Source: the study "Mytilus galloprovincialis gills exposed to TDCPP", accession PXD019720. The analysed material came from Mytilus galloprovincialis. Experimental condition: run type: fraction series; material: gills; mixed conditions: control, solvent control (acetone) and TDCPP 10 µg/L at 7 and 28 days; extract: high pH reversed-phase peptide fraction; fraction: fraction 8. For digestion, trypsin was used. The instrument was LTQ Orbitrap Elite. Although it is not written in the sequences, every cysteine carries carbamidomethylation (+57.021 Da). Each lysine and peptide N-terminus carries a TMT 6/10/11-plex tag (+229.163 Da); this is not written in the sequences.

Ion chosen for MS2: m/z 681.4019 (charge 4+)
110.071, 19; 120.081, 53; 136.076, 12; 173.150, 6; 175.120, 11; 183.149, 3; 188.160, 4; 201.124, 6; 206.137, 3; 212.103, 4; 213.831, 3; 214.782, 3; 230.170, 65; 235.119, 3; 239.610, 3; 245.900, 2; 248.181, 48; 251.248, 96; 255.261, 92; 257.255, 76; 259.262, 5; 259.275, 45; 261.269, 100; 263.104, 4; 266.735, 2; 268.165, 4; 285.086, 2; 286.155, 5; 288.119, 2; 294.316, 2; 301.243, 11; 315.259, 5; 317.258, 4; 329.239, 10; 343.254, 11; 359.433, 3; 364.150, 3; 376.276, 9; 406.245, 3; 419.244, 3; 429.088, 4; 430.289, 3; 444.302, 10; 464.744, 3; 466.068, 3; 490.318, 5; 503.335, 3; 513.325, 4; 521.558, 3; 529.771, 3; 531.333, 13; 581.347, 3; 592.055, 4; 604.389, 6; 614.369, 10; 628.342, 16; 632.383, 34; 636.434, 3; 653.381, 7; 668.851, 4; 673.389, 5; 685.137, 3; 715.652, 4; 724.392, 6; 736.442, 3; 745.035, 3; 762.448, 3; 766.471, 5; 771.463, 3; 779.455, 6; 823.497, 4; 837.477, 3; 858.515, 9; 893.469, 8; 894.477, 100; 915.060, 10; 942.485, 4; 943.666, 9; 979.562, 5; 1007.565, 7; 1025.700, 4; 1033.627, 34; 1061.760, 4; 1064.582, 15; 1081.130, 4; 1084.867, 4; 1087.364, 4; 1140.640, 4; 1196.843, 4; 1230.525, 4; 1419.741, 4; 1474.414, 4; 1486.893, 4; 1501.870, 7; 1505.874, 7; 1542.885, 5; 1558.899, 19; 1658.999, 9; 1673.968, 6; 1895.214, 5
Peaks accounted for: y_1 376.276 | y_4 943.666 | y_10 1658.999 | y_11^2 858.515 | y_12^2 915.060 | b_1 343.254 | b_2 444.302 | b_3 531.333 | b_4 632.383 | b_5 779.455 | b_6 894.477 | b_7 1007.565 | b_8 1064.582 | b_3-18 513.325 | b_4-18 614.369 | a_1 315.259 | a_3 503.335 | a_4 604.389 | a_7 979.562 | internal-LGP 268.165 | internal-TFD 364.150 | imm(F) 120.081 | cleaved tag 230.170
Proposed sequence: LTSTFDLGPNFSNRPLKK
Assignment confidence: 0.99
Modifications: only the fixed ones; Calculated mass: 2721.5786 Da; Precursor error: -0.0 ppm; Share of listed intensity explained: 32%; Cleavages seen: 10 of 17; Organism: Mytilus galloprovincialis; Neutral mass: 2721.578 Da; Order not shown by the fragments: P9-R14, P15-K17